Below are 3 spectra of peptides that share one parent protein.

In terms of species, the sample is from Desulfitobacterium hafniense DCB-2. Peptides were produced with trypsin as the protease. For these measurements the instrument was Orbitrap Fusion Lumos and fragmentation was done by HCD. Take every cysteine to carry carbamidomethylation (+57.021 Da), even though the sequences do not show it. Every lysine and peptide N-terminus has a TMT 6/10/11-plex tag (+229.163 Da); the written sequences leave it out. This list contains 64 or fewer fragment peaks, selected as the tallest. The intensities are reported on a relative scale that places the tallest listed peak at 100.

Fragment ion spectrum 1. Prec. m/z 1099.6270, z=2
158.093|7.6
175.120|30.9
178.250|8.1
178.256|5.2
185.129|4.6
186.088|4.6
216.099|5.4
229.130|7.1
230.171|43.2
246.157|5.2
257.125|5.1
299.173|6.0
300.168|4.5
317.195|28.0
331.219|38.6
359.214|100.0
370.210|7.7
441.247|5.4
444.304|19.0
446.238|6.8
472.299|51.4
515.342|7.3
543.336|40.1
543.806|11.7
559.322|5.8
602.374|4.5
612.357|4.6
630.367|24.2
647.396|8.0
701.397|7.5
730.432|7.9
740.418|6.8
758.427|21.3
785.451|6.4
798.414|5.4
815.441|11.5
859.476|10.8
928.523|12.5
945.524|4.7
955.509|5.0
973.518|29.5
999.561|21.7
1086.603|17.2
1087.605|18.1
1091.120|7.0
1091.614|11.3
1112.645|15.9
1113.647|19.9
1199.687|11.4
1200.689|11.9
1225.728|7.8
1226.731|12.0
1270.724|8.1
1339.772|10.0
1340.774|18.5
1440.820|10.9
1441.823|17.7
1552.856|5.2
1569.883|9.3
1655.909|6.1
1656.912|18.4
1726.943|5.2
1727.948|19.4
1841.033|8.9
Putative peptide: EIASQTNLLALNAAIEAAR
Match probability: 99%
Peak annotations: 158.093 is y1-NH3, 175.120 is y1, 185.129 is internal-IA, 186.088 is internal-NA, 216.099 is internal-SQ, 229.130 is y2-NH3, 230.171 is intact tag, 246.157 is y2, 257.125 is internal-NAA, 299.173 is internal-ALN, 300.168 is y3-NH3, 317.195 is y3, 331.219 is a1, 359.214 is b1, 370.210 is internal-ALNA, 444.304 is a2, 446.238 is y4, 472.299 is b2, 515.342 is a3, 543.336 is b3, 559.322 is y5, 602.374 is a4, 612.357 is b4-H2O, 630.367 is b4, 701.397 is y7, 730.432 is a5, 740.418 is b5-H2O, 758.427 is b5, 798.414 is y8-NH3, 815.441 is y8, 859.476 is b6, 928.523 is y9, 945.524 is a7, 955.509 is b7-H2O, 973.518 is b7, 999.561 is y10, 1086.603 is b8, 1087.605 is b8 13C, 1091.120 is parent-NH3^2, 1091.614 is parent-NH3^2 13C, 1112.645 is y11, 1113.647 is y11 13C, 1199.687 is b9, 1200.689 is b9 13C, 1225.728 is y12, 1270.724 is b10, 1339.772 is y13, 1440.820 is y14, 1441.823 is y14 13C, 1655.909 is y16, 1726.943 is y17

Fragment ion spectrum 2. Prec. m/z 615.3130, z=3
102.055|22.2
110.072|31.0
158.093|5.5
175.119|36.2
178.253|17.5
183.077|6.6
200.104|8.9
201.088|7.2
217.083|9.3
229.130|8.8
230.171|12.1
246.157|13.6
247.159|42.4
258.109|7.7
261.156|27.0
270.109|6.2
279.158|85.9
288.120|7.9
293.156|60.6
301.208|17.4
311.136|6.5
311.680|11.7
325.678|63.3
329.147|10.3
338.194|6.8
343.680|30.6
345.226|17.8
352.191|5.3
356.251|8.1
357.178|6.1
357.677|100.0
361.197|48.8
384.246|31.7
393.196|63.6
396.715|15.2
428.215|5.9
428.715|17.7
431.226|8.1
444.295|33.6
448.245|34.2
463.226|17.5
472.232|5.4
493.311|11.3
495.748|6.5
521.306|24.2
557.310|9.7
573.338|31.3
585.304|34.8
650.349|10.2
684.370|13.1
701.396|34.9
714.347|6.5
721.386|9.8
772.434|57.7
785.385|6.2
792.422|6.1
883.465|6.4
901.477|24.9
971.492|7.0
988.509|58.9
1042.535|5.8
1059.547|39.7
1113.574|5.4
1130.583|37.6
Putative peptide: AM[Oxidation]HEAASEAQEVVAR
Match probability: 99%
Peak annotations: 102.055 is immonium E, 110.072 is immonium H, 158.093 is y1-NH3, 175.119 is y1, 183.077 is internal-EA-H2O, 200.104 is internal-AQ, 201.088 is internal-EA, 217.083 is internal-SE, 229.130 is y2-NH3, 230.171 is intact tag, 246.157 is y2, 258.109 is internal-QE, 270.109 is internal-ASE-H2O, 288.120 is internal-ASE, 293.156 is b3^2, 301.208 is b1, 311.136 is internal-EAQ-H2O, 329.147 is internal-EAQ, 345.226 is y3, 357.178 is internal-QEV, 357.677 is b4^2, 384.246 is b2-CH4SO, 393.196 is b5^2, 428.215 is internal-AQEV, 428.715 is b6^2, 444.295 is y4, 448.245 is b2, 463.226 is b7-H2O^2, 472.232 is b7^2, 521.306 is b3-CH4SO, 557.310 is a3, 573.338 is y5, 585.304 is b3, 650.349 is b4-CH4SO, 684.370 is y6-NH3, 701.396 is y6, 714.347 is b4, 721.386 is b5-CH4SO, 772.434 is y7, 785.385 is b5, 792.422 is b6-CH4SO, 883.465 is y8-H2O, 901.477 is y8, 971.492 is y9-NH3, 988.509 is y9, 1059.547 is y10, 1130.583 is y11

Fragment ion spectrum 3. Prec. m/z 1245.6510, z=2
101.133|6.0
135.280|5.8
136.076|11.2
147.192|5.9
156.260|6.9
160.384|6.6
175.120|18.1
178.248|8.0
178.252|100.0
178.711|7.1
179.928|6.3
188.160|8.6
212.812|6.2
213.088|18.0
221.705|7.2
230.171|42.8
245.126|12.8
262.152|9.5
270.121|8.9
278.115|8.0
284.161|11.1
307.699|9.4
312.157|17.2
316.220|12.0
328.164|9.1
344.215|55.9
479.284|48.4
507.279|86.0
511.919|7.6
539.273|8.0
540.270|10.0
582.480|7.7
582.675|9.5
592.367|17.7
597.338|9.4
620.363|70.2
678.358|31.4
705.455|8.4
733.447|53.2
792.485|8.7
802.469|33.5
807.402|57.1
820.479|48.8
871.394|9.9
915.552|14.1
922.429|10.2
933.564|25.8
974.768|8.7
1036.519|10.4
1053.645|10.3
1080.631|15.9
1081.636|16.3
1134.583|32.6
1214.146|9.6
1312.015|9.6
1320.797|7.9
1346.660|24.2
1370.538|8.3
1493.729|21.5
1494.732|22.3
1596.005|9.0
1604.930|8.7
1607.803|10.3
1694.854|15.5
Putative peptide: NYLLSIFPDVIDEGYIM[Oxidation]SR
Match probability: 99%
Peak annotations: 136.076 is immonium Y, 175.120 is y1, 213.088 is internal-PD, 230.171 is intact tag, 245.126 is y2-NH3, 262.152 is y2, 312.157 is internal-PDV, 316.220 is a1, 344.215 is b1, 479.284 is a2, 507.279 is b2, 540.270 is internal-PDVID, 592.367 is a3, 620.363 is b3, 678.358 is y6-CH4SO, 705.455 is a4, 733.447 is b4, 792.485 is a5, 802.469 is b5-H2O, 807.402 is y7-CH4SO, 820.479 is b5, 871.394 is y7, 915.552 is b6-H2O, 922.429 is y8-CH4SO, 933.564 is b6, 1080.631 is b7, 1081.636 is b7 13C, 1134.583 is y10-CH4SO, 1346.660 is y12-CH4SO, 1493.729 is y13-CH4SO, 1494.732 is y13-CH4SO 13C

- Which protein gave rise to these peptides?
  Methyl-accepting chemotaxis sensory transducer (Dhaf_4393, B8FVJ6).

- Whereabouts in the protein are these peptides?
  NYLLSIFPDVIDEGYIMSR (73-91), EIASQTNLLALNAAIEAAR (277-295), AMHEAASEAQEVVAR (348-362).

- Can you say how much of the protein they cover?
  53 of 415 residues; coverage 13%.